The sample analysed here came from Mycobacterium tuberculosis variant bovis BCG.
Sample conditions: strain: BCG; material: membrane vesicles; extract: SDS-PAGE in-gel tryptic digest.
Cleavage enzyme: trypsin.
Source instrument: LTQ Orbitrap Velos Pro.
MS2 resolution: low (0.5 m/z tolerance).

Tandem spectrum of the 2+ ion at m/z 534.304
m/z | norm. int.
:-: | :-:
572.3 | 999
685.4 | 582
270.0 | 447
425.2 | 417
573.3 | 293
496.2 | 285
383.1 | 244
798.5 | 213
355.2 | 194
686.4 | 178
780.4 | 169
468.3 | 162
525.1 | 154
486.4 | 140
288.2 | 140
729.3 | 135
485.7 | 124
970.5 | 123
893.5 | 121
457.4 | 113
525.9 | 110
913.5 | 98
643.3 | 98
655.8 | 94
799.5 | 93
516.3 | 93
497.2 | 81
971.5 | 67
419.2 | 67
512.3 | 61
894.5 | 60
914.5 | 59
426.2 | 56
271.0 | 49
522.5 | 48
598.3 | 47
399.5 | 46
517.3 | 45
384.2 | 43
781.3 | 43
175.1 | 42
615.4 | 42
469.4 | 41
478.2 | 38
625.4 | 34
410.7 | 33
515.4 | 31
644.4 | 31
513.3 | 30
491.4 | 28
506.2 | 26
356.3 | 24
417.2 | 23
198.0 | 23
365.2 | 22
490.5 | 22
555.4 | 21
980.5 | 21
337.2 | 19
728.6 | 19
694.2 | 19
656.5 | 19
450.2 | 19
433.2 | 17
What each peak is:
175.1	y1 +R
288.2	y2 +I
425.2	y3 +H
572.3	y4 +F
685.4	y5 +L
798.5	y6 +L
913.5	y7 +D
457.4	y7^2+
970.5	y8 +G
485.7	y8^2+
270.0	b3 +PGD
383.1	b4 +L
496.2	b5 +L
643.3	b6 +F
780.4	b7 +H
893.5	b8 +I
555.4	y4-NH3
365.2	b4-H2O
478.2	b5-H2O
625.4	b6-H2O
355.2	a4
468.3	a5
615.4	a6
525.1	precursor-H2O^2+
384.2	b4 iso1
426.2	y3 iso1
497.2	b5 iso1
573.3	y4 iso1
644.4	b6 iso1
686.4	y5 iso1
781.3	b7 iso1
799.5	y6 iso1
894.5	b8 iso1
914.5	y7 iso1
971.5	y8 iso1
Ranked matches:
- PGDLLFHIR (confidence 0.99)
Mods: none
Formula: C50H78N14O12
Monoisotopic mass: 1066.5924 Da
Species: Mycobacterium tuberculosis
Observed mass: 1066.593 Da
Cleavage: one end was not made by the enzyme
Order taken from the database: none